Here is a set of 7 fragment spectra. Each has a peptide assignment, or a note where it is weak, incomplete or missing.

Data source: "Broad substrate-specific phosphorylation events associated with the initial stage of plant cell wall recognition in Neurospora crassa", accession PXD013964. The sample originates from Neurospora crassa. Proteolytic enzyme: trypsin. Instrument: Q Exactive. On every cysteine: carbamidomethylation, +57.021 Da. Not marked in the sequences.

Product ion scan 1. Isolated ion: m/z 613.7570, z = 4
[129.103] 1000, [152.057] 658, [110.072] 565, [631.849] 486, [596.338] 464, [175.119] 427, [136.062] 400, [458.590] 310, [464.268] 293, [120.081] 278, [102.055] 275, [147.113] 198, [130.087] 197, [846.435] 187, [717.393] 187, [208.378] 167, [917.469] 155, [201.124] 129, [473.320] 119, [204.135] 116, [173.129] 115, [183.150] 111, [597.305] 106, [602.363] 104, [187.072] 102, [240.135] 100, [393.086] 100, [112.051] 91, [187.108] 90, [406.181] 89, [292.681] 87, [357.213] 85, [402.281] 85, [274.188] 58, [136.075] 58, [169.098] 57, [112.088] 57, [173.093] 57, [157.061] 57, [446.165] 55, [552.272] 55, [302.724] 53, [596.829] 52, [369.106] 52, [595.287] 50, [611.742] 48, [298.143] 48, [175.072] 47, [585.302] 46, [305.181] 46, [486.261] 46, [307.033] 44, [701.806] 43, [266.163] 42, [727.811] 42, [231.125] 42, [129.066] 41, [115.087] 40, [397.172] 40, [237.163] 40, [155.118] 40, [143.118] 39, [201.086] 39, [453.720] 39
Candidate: KHHAESSSSS[+79.9663]DDGEAEDEAKVR at M+1, toss-up, 55%; or KHHAESSS[+79.9663]SSDDGEAEDEAKVR at M+1, long shot, 10%; or KHHAESSSS[+79.9663]SDDGEAEDEAKVR at M+1, long shot, 10%; or KHHAESS[+79.9663]SSSDDGEAEDEAKVR at M+1, long shot, 10%
Protein's organism: Neurospora crassa
Ion assignments, taking the likeliest candidate:
[129.103] 1000 "?", [152.057] 658 "?", [110.072] 565 "H immonium", [631.849] 486 "?", [596.338] 464 "?", [175.119] 427 "y1", [136.062] 400 "?", [458.590] 310 "?", [464.268] 293 "?", [120.081] 278 "?", [102.055] 275 "E immonium", [147.113] 198 "?", [130.087] 197 "?", [846.435] 187 "y7", [717.393] 187 "y6", [208.378] 167 "?", [917.469] 155 "y8", [201.124] 129 "?", [473.320] 119 "y4", [204.135] 116 "?", [173.129] 115 "?", [183.150] 111 "?", [597.305] 106 "?", [602.363] 104 "y5", [187.072] 102 "?", [240.135] 100 "?", [393.086] 100 "?", [112.051] 91 "?", [187.108] 90 "?", [406.181] 89 "?", [292.681] 87 "y5-H2O++", [357.213] 85 "?", [402.281] 85 "y3", [274.188] 58 "y2", [136.075] 58 "?", [169.098] 57 "?", [112.088] 57 "R-NH3 immonium", [173.093] 57 "?", [157.061] 57 "?", [446.165] 55 "?", [552.272] 55 "y10++", [302.724] 53 "?", [596.829] 52 "?", [369.106] 52 "?", [595.287] 50 "?", [611.742] 48 "?", [298.143] 48 "?", [175.072] 47 "?", [585.302] 46 "?", [305.181] 46 "?", [486.261] 46 "?", [307.033] 44 "?", [701.806] 43 "y13-H3PO4++", [266.163] 42 "b2", [727.811] 42 "?", [231.125] 42 "?", [129.066] 41 "?", [115.087] 40 "?", [397.172] 40 "?", [237.163] 40 "y4++", [155.118] 40 "?", [143.118] 39 "?", [201.086] 39 "?", [453.720] 39 "?"

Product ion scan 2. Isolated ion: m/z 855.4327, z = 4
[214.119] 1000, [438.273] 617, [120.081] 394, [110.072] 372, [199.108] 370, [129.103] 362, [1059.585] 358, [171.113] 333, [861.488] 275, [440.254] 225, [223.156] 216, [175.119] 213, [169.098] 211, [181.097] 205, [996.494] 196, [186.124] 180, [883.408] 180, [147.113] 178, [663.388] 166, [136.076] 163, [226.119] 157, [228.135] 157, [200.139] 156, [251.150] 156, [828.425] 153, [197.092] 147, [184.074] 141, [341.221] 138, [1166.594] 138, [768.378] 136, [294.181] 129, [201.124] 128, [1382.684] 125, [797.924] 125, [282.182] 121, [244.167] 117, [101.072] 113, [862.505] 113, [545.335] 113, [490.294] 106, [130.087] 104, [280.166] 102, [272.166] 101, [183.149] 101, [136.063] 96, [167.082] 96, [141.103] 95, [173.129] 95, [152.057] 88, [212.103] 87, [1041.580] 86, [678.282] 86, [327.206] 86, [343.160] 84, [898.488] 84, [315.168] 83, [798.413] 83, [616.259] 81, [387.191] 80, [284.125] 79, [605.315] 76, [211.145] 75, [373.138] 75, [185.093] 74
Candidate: S[+79.9663]SSDHSLPSIASLNVGSSLPTLQPTPTPQPPPK at M+1, long shot, 30%; or SSSDHS[+79.9663]LPSIASLNVGSSLPTLQPTPTPQPPPK at M+1, long shot, 15%
Ion assignments, taking the likeliest candidate:
[214.119] 1000 "?", [438.273] 617 "y4", [120.081] 394 "?", [110.072] 372 "H immonium", [199.108] 370 "?", [129.103] 362 "y1-H2O", [1059.585] 358 "y10", [171.113] 333 "y3++", [861.488] 275 "y8", [440.254] 225 "int PTLQ", [223.156] 216 "?", [175.119] 213 "?", [169.098] 211 "?", [181.097] 205 "?", [996.494] 196 "?", [186.124] 180 "?", [883.408] 180 "?", [147.113] 178 "y1", [663.388] 166 "y6", [136.076] 163 "?", [226.119] 157 "?", [228.135] 157 "?", [200.139] 156 "?", [251.150] 156 "?", [828.425] 153 "?", [197.092] 147 "?", [184.074] 141 "?", [341.221] 138 "y3", [1166.594] 138 "?", [768.378] 136 "?", [294.181] 129 "?", [201.124] 128 "?", [1382.684] 125 "?", [797.924] 125 "?", [282.182] 121 "?", [244.167] 117 "y2", [101.072] 113 "Q immonium", [862.505] 113 "?", [545.335] 113 "?", [490.294] 106 "?", [130.087] 104 "y1-NH3", [280.166] 102 "?", [272.166] 101 "?", [183.149] 101 "?", [136.063] 96 "?", [167.082] 96 "?", [141.103] 95 "?", [173.129] 95 "?", [152.057] 88 "?", [212.103] 87 "?", [1041.580] 86 "y10-H2O", [678.282] 86 "?", [327.206] 86 "int LNV", [343.160] 84 "?", [898.488] 84 "?", [315.168] 83 "int SLN", [798.413] 83 "?", [616.259] 81 "b12-H2O++", [387.191] 80 "?", [284.125] 79 "?", [605.315] 76 "?", [211.145] 75 "?", [373.138] 75 "?", [185.093] 74 "?"

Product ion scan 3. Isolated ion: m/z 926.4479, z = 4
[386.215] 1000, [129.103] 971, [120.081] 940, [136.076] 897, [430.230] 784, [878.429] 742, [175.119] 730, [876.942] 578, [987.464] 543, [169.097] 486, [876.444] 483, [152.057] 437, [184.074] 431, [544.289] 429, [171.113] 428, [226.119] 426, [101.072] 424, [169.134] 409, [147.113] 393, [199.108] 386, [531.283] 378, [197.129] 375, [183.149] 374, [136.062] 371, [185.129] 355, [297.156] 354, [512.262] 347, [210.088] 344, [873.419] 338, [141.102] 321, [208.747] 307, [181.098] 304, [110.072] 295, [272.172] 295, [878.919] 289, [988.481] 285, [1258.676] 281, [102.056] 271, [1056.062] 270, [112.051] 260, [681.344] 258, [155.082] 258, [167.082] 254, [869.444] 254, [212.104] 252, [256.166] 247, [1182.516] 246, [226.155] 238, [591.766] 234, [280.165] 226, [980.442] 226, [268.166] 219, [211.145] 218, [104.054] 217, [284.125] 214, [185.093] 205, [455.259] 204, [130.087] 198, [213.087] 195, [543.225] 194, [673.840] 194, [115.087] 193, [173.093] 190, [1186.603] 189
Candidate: KPQTPQGGAGLPGRPVQQAAGGGYGGGATPTNYGS[+79.9663]PGGR at M+1, toss-up, 55%
Ion assignments:
[386.215] 1000 "y4", [129.103] 971 "?", [120.081] 940 "?", [136.076] 897 "Y immonium", [430.230] 784 "?", [878.429] 742 "?", [175.119] 730 "y1", [876.942] 578 "?", [987.464] 543 "y10-H3PO4", [169.097] 486 "b3-NH3++", [876.444] 483 "?", [152.057] 437 "?", [184.074] 431 "?", [544.289] 429 "?", [171.113] 428 "?", [226.119] 426 "?", [101.072] 424 "Q immonium", [169.134] 409 "?", [147.113] 393 "?", [199.108] 386 "?", [531.283] 378 "?", [197.129] 375 "?", [183.149] 374 "?", [136.062] 371 "?", [185.129] 355 "?", [297.156] 354 "?", [512.262] 347 "y6-H3PO4", [210.088] 344 "?", [873.419] 338 "?", [141.102] 321 "?", [208.747] 307 "?", [181.098] 304 "?", [110.072] 295 "?", [272.172] 295 "?", [878.919] 289 "?", [988.481] 285 "?", [1258.676] 281 "?", [102.056] 271 "?", [1056.062] 270 "b23++", [112.051] 260 "?", [681.344] 258 "?", [155.082] 258 "?", [167.082] 254 "?", [869.444] 254 "?", [212.104] 252 "int PGG", [256.166] 247 "?", [1182.516] 246 "?", [226.155] 238 "b2", [591.766] 234 "?", [280.165] 226 "?", [980.442] 226 "?", [268.166] 219 "int GLP", [211.145] 218 "?", [104.054] 217 "?", [284.125] 214 "?", [185.093] 205 "?", [455.259] 204 "b4", [130.087] 198 "?", [213.087] 195 "?", [543.225] 194 "y10++", [673.840] 194 "?", [115.087] 193 "?", [173.093] 190 "?", [1186.603] 189 "?"

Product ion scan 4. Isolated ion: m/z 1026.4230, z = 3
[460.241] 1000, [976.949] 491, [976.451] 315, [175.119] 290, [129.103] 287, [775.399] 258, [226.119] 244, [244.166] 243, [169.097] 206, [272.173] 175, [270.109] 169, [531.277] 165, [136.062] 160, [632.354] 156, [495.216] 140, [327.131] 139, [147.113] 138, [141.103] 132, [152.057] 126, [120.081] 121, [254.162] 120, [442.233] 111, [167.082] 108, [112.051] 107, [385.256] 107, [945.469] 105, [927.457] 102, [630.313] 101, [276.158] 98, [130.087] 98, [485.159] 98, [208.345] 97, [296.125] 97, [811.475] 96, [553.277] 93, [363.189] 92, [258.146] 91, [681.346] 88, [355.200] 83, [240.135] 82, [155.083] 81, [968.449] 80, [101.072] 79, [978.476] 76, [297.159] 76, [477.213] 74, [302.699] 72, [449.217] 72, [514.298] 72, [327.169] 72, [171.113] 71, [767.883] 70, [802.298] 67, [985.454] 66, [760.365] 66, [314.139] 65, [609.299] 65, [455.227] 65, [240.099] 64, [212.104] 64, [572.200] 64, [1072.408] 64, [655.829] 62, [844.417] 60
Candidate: EGSNDSET[+79.9663]PTQQAPAGPGDITS[+79.9663]PFAPSEK at M+2, toss-up, 45%; or EGS[+79.9663]NDSETPTQQAPAGPGDITS[+79.9663]PFAPSEK at M+2, long shot, 15%; or EGSNDS[+79.9663]ETPTQQAPAGPGDITS[+79.9663]PFAPSEK at M+2, long shot, 15%; or EGSNDSETPT[+79.9663]QQAPAGPGDITS[+79.9663]PFAPSEK at M+2, long shot, 5%
Protein's organism: Neurospora crassa
Ion assignments, taking the likeliest candidate:
[460.241] 1000 "y4", [976.949] 491 "?", [976.451] 315 "?", [175.119] 290 "?", [129.103] 287 "y1-H2O", [775.399] 258 "y7", [226.119] 244 "int PAG", [244.166] 243 "?", [169.097] 206 "?", [272.173] 175 "?", [270.109] 169 "int PGD", [531.277] 165 "y5", [136.062] 160 "?", [632.354] 156 "?", [495.216] 140 "?", [327.131] 139 "int GPGD", [147.113] 138 "y1", [141.103] 132 "?", [152.057] 126 "?", [120.081] 121 "F immonium", [254.162] 120 "?", [442.233] 111 "y4-H2O", [167.082] 108 "?", [112.051] 107 "?", [385.256] 107 "?", [945.469] 105 "y9-H3PO4", [927.457] 102 "?", [630.313] 101 "?", [276.158] 98 "y2", [130.087] 98 "y1-NH3", [485.159] 98 "b5-H2O", [208.345] 97 "?", [296.125] 97 "?", [811.475] 96 "?", [553.277] 93 "?", [363.189] 92 "y3", [258.146] 91 "y2-H2O", [681.346] 88 "?", [355.200] 83 "?", [240.135] 82 "int APA", [155.083] 81 "?", [968.449] 80 "?", [101.072] 79 "Q immonium", [978.476] 76 "?", [297.159] 76 "?", [477.213] 74 "?", [302.699] 72 "?", [449.217] 72 "?", [514.298] 72 "?", [327.169] 72 "int PTQ", [171.113] 71 "?", [767.883] 70 "?", [802.298] 67 "?", [985.454] 66 "?", [760.365] 66 "?", [314.139] 65 "?", [609.299] 65 "?", [455.227] 65 "int PTQQ", [240.099] 64 "?", [212.104] 64 "int GPG", [572.200] 64 "b6-H2O", [1072.408] 64 "?", [655.829] 62 "?", [844.417] 60 "y8-H3PO4"

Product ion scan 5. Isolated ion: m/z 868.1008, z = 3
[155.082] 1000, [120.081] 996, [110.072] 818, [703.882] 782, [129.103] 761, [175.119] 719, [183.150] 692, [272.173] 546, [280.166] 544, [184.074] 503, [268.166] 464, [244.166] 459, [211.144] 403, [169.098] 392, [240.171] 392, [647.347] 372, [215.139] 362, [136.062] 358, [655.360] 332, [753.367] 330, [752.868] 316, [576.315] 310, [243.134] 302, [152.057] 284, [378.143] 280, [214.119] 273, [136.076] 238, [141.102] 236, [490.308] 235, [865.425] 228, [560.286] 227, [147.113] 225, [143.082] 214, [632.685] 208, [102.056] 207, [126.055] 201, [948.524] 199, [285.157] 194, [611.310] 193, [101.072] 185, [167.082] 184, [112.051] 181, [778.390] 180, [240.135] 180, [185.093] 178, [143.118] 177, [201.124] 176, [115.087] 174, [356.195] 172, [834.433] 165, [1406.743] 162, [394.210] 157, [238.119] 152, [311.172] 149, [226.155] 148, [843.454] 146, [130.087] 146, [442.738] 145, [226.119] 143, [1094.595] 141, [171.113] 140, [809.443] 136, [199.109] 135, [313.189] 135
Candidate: LEPGIPIS[+79.9663]PLPPPVHSHASALS[+79.9663]PK at M+1, likely, 75%; or LEPGIPIS[+79.9663]PLPPPVHS[+79.9663]HASALSPK at M+1, long shot, 5%; or LEPGIPIS[+79.9663]PLPPPVHSHAS[+79.9663]ALSPK at M+1, long shot, 5%
Protein's organism: Neurospora crassa
Ion assignments, taking the likeliest candidate:
[155.082] 1000 "?", [120.081] 996 "?", [110.072] 818 "H immonium", [703.882] 782 "y14-H3PO4++", [129.103] 761 "y1-H2O", [175.119] 719 "?", [183.150] 692 "?", [272.173] 546 "?", [280.166] 544 "?", [184.074] 503 "?", [268.166] 464 "int PGI", [244.166] 459 "y2", [211.144] 403 "?", [169.098] 392 "?", [240.171] 392 "?", [647.347] 372 "?", [215.139] 362 "a2", [136.062] 358 "?", [655.360] 332 "y13-H3PO4++", [753.367] 330 "y14++ M+1", [752.868] 316 "y14++", [576.315] 310 "?", [243.134] 302 "b2", [152.057] 284 "?", [378.143] 280 "int PIS[+79.9663]", [214.119] 273 "?", [136.076] 238 "?", [141.102] 236 "?", [490.308] 235 "?", [865.425] 228 "?", [560.286] 227 "?", [147.113] 225 "y1", [143.082] 214 "?", [632.685] 208 "?", [102.056] 207 "E immonium", [126.055] 201 "?", [948.524] 199 "?", [285.157] 194 "?", [611.310] 193 "?", [101.072] 185 "?", [167.082] 184 "?", [112.051] 181 "?", [778.390] 180 "?", [240.135] 180 "?", [185.093] 178 "?", [143.118] 177 "?", [201.124] 176 "?", [115.087] 174 "?", [356.195] 172 "?", [834.433] 165 "?", [1406.743] 162 "?", [394.210] 157 "?", [238.119] 152 "?", [311.172] 149 "?", [226.155] 148 "y2-H2O", [843.454] 146 "?", [130.087] 146 "y1-NH3", [442.738] 145 "?", [226.119] 143 "?", [1094.595] 141 "?", [171.113] 140 "?", [809.443] 136 "?", [199.109] 135 "?", [313.189] 135 "y3-H3PO4"

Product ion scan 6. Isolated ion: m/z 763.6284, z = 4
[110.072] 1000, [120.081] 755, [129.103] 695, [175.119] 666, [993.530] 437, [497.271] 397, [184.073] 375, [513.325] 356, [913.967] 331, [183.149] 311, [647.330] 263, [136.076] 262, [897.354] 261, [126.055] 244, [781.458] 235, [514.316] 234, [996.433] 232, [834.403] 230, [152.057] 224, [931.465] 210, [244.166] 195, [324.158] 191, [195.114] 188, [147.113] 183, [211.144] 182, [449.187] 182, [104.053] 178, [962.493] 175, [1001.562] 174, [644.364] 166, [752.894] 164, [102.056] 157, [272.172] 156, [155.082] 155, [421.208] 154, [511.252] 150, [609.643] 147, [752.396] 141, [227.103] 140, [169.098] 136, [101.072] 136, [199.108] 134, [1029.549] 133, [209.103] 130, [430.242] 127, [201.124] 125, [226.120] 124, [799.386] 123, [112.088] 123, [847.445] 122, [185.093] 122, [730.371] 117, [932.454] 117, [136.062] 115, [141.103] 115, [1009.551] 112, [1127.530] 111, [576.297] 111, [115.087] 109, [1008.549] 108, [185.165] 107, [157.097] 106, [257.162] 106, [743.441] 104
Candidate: RLS[+79.9663]NYNSVIPPPEPLNADPDMHPLKR at M+1, likely, 80%; or RLSNYNS[+79.9663]VIPPPEPLNADPDMHPLKR at M+1, long shot, 5%
Protein's organism: Neurospora crassa
Ion assignments, taking the likeliest candidate:
[110.072] 1000 "H immonium", [120.081] 755 "?", [129.103] 695 "?", [175.119] 666 "y1", [993.530] 437 "y8", [497.271] 397 "y8++", [184.073] 375 "?", [513.325] 356 "?", [913.967] 331 "y16++", [183.149] 311 "?", [647.330] 263 "y11++", [136.076] 262 "Y immonium", [897.354] 261 "b7-H2O", [126.055] 244 "?", [781.458] 235 "y6", [514.316] 234 "?", [996.433] 232 "b8-H2O", [834.403] 230 "?", [152.057] 224 "?", [931.465] 210 "?", [244.166] 195 "?", [324.158] 191 "int PPE", [195.114] 188 "?", [147.113] 183 "?", [211.144] 182 "?", [449.187] 182 "b7-H2O++", [104.053] 178 "M immonium", [962.493] 175 "y17++", [1001.562] 174 "?", [644.364] 166 "?", [752.894] 164 "y13++ M+1", [102.056] 157 "E immonium", [272.172] 156 "?", [155.082] 155 "?", [421.208] 154 "int PPPE", [511.252] 150 "int PLNAD", [609.643] 147 "y16+++", [752.396] 141 "y13++", [227.103] 140 "?", [169.098] 136 "?", [101.072] 136 "?", [199.108] 134 "?", [1029.549] 133 "b9-H3PO4", [209.103] 130 "?", [430.242] 127 "?", [201.124] 125 "?", [226.120] 124 "?", [799.386] 123 "?", [112.088] 123 "R-NH3 immonium", [847.445] 122 "?", [185.093] 122 "?", [730.371] 117 "b6-H3PO4", [932.454] 117 "?", [136.062] 115 "?", [141.103] 115 "?", [1009.551] 112 "?", [1127.530] 111 "b9", [576.297] 111 "?", [115.087] 109 "?", [1008.549] 108 "?", [185.165] 107 "?", [157.097] 106 "?", [257.162] 106 "?", [743.441] 104 "?"

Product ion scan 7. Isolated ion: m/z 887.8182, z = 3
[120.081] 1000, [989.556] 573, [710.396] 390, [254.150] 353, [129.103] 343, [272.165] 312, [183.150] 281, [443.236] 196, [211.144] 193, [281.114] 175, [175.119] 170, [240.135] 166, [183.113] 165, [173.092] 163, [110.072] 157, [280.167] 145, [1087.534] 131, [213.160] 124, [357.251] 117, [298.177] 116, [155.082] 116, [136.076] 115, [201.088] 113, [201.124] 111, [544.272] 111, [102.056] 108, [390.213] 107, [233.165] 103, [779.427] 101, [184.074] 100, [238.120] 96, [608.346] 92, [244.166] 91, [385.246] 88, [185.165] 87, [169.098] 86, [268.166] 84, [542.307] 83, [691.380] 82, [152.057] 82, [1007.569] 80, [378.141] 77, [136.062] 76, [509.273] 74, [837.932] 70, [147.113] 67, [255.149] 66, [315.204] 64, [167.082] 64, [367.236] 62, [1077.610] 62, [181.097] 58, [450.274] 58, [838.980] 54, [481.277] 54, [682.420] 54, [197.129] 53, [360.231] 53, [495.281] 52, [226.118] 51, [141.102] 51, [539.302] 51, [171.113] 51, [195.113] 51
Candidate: ISALPLSPGSPGIVTAIPLS[+79.9663]PAVGNPR, very likely, 90%
Elemental formula: C117H198N31O37P
Monoisotopic mass: 2660.4303 Da
Share of listed intensity explained: 45%
Protein's organism: Neurospora crassa
Ion assignments:
[120.081] 1000 "?", [989.556] 573 "y10-H3PO4", [710.396] 390 "y7", [254.150] 353 "b3-H2O", [129.103] 343 "?", [272.165] 312 "b3", [183.150] 281 "?", [443.236] 196 "y4", [211.144] 193 "?", [281.114] 175 "?", [175.119] 170 "y1", [240.135] 166 "?", [183.113] 165 "b2-H2O", [173.092] 163 "?", [110.072] 157 "?", [280.167] 145 "int PLS-H2O", [1087.534] 131 "y10", [213.160] 124 "?", [357.251] 117 "a4", [298.177] 116 "int PLS", [155.082] 116 "?", [136.076] 115 "?", [201.088] 113 "?", [201.124] 111 "b2", [544.272] 111 "y10++", [102.056] 108 "?", [390.213] 107 "y8-H3PO4++", [233.165] 103 "?", [779.427] 101 "y8-H3PO4", [184.074] 100 "?", [238.120] 96 "?", [608.346] 92 "?", [244.166] 91 "a3", [385.246] 88 "b4", [185.165] 87 "?", [169.098] 86 "?", [268.166] 84 "int PGI", [542.307] 83 "y5", [691.380] 82 "?", [152.057] 82 "?", [1007.569] 80 "?", [378.141] 77 "int PLS[+79.9663]", [136.062] 76 "?", [509.273] 74 "int PGSPGI", [837.932] 70 "?", [147.113] 67 "?", [255.149] 66 "y2-NH3", [315.204] 64 "?", [167.082] 64 "?", [367.236] 62 "b4-H2O", [1077.610] 62 "b12", [181.097] 58 "?", [450.274] 58 "?", [838.980] 54 "?", [481.277] 54 "?", [682.420] 54 "b7", [197.129] 53 "?", [360.231] 53 "?", [495.281] 52 "y10-H3PO4++", [226.118] 51 "?", [141.102] 51 "?", [539.302] 51 "?", [171.113] 51 "?", [195.113] 51 "?"